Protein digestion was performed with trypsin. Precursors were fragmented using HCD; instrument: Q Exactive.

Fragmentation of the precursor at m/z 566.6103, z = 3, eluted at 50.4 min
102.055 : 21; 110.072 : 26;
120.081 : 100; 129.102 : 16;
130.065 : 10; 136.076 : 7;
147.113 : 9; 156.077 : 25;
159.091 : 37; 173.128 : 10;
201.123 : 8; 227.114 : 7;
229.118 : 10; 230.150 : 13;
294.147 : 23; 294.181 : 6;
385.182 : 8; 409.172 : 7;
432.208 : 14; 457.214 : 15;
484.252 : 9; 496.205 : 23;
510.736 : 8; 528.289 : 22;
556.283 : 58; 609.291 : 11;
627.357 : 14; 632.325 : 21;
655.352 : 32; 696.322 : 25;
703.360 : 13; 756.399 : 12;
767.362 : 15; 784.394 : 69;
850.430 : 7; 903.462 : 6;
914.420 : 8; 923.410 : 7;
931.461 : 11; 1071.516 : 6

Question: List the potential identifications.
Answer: RNEGVVEFASLSDM[Oxidation]K
Estimated probability: 0.99

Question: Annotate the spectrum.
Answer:
* 102.055 = E immonium
* 120.081 = F immonium
* 129.102 = y(1)-H2O+
* 147.113 = y(1)+
* 173.128 = internal-SL-CO
* 201.123 = internal-SL
* 229.118 = internal-VE
* 230.150 = y(2)-CH4SO+
* 294.147 = y(2)+
* 409.172 = y(3)+
* 432.208 = y(4)-CH4SO+
* 457.214 = b(4)+
* 496.205 = y(4)+
* 528.289 = a(5)+
* 556.283 = b(5)+
* 609.291 = y(5)+
* 627.357 = a(6)+
* 632.325 = y(6)-CH4SO+
* 655.352 = b(6)+
* 696.322 = y(6)+
* 703.360 = y(7)-CH4SO+
* 756.399 = a(7)+
* 767.362 = y(7)+
* 784.394 = b(7)+
* 850.430 = y(8)-CH4SO+
* 903.462 = a(8)+
* 914.420 = y(8)+
* 931.461 = b(8)+
* 1071.516 = b(10)-H2O+